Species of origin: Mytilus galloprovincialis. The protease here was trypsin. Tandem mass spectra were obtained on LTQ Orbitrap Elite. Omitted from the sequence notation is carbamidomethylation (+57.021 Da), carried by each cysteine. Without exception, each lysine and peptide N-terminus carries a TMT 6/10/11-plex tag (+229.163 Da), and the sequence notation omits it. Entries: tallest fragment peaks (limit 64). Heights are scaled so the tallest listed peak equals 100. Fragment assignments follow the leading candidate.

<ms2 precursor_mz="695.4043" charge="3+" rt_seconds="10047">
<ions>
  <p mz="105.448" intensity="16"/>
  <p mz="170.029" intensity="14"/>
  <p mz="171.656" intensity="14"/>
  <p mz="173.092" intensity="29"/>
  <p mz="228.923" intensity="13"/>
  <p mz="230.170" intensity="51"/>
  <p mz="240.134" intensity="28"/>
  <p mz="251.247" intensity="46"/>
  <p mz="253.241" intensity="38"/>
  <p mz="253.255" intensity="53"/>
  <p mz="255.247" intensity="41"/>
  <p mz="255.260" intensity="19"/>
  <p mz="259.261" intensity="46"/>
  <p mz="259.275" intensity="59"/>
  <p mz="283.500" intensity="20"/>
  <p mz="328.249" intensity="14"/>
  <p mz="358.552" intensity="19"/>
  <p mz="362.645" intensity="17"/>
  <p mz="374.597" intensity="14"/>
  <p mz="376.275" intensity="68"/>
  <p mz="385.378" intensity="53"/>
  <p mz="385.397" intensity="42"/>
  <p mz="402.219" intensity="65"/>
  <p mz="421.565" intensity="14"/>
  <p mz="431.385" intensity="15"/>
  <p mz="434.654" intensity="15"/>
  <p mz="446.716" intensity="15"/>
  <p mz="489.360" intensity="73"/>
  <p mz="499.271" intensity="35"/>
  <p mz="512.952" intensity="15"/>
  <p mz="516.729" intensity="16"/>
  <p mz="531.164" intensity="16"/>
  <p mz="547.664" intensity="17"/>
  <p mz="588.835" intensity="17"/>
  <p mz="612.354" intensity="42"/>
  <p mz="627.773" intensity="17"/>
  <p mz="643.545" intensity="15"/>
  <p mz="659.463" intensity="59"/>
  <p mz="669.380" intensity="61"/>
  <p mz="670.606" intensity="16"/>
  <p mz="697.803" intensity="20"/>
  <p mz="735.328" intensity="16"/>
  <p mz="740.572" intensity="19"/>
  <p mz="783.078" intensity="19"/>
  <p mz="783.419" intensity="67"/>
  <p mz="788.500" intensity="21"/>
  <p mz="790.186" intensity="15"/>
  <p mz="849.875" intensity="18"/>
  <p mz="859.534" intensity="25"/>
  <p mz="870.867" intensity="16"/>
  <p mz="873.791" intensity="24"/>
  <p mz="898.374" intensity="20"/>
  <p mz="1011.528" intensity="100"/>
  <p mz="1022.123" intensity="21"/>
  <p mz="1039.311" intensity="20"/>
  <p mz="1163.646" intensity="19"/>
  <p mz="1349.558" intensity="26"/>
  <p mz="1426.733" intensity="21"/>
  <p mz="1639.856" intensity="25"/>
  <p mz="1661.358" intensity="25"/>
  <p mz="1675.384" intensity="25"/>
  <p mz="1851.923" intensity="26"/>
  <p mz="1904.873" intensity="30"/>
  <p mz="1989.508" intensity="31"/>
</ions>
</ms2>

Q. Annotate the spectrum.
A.
whole tag: 230.17
y1: 376.28
b2: 402.22
y2: 489.36
b3: 499.27
b4: 612.35
y4: 659.46
b5: 669.38
b6: 783.42
y5: 788.50
y6: 859.53
b8: 1011.53

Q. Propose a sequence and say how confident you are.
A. GDPLGNLDITAEGIIK
Assignment confidence: 99%

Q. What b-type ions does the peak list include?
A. b2, b3, b4, b5, b6 and b8.

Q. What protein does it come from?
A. Histone deacetylase 11 (MGAL_10B059954, A0A8B6DMI9), residues 336 to 351.

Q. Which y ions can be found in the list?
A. y1, y2, y4, y5 and y6.

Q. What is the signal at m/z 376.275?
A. The ion y1 gives the peak at m/z 376.275; it corresponds to the last residue (K), charge 1+.